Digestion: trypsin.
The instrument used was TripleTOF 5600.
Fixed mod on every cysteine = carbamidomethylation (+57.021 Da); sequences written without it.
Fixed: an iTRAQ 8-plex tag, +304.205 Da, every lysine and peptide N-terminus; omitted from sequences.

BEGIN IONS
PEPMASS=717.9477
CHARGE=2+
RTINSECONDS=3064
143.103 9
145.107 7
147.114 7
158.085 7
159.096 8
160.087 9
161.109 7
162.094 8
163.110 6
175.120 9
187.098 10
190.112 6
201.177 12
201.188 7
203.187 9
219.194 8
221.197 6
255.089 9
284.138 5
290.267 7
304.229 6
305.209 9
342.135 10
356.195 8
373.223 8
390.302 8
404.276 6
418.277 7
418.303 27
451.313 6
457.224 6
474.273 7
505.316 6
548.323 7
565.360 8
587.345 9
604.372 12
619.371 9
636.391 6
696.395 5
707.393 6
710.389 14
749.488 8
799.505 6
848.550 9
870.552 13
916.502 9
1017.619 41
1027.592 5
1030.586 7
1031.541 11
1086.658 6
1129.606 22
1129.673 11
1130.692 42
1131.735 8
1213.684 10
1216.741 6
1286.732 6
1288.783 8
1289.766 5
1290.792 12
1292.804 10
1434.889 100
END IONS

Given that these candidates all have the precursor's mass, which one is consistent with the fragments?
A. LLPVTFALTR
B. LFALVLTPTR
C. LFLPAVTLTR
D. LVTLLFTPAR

B, i.e. LFALVLTPTR. Series b and y, matched ions: 3 for A, 12 for B, 5 for C and 3 for D.

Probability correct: 99%
Marked peaks:
175.120 → y1
373.223 → y3
474.273 → y4
587.345 → y5
799.505 → y7
870.552 → y8
1017.619 → y9
418.303 → b1
565.360 → b2
636.391 → b3
749.488 → b4
848.550 → b5
356.195 → y3-NH3
390.302 → a1